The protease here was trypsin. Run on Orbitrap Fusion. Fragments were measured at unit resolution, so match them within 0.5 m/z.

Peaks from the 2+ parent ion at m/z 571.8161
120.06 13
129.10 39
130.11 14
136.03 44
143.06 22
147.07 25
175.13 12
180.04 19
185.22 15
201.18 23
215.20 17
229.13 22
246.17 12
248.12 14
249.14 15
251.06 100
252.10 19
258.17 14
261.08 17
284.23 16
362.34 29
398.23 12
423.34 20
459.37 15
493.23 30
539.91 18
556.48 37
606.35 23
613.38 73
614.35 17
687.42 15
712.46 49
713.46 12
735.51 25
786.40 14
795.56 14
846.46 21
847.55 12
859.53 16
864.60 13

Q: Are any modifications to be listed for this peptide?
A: Yes. Mods: oxidation on M4.

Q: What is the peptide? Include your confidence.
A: GILM[+15.9949]VGPPGTGK
Posterior probability: 99%

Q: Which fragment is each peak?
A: y(1) = 147.07 | y(4) = 362.34 | y(5) = 459.37 | y(6) = 556.48 | y(7) = 613.38 | y(8) = 712.46 | y(9) = 859.53 | b(3) = 284.23 | y(1)-H2O = 129.10 | y(7) isotope = 614.35 | y(8) isotope = 713.46

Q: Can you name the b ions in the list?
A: b3.

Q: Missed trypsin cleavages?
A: No, none.

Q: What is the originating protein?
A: ATP-dependent zinc metalloprotease FtsH (ftsH, P57462), residues 187 to 198.

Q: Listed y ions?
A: y1, y4, y5, y6, y7, y8 and y9.